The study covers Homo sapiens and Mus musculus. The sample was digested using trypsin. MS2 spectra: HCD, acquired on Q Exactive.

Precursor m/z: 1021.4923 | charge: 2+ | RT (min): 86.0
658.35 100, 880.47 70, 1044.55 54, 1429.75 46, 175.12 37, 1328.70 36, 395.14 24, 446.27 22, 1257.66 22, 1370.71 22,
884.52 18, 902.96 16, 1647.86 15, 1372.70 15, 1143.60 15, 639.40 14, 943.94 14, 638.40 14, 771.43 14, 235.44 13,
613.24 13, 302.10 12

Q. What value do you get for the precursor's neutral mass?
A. 2040.970 Da; that is (m/z − 1.00728) times 2.

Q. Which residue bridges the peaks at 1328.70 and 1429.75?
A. Peak-to-peak difference 101.05; matches threonine (T), residue mass 101.05.

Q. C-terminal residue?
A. Residue: arginine (R).

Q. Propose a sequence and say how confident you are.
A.
  SFC[+57.0215]FATANVC[+57.0215]LLPDSLAR (prob. 0.90)

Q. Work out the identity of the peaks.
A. y1 = 175.12 | b3 = 395.14 | y4 = 446.27 | b5 = 613.24 | y6 = 658.35 | y7 = 771.43 | y8 = 884.52 | y9 = 1044.55 | y11 = 1257.66 | y12 = 1328.70 | y13 = 1429.75 | y15 = 1647.86

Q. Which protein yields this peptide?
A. Sphingomyelin phosphodiesterase 3 (SMPD3, Q9NY59, Homo sapiens), residues 123 to 140 (other genes whose proteins hold it: 1).

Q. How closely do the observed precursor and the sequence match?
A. Computed m/z 1021.4953, giving -3.0 ppm error.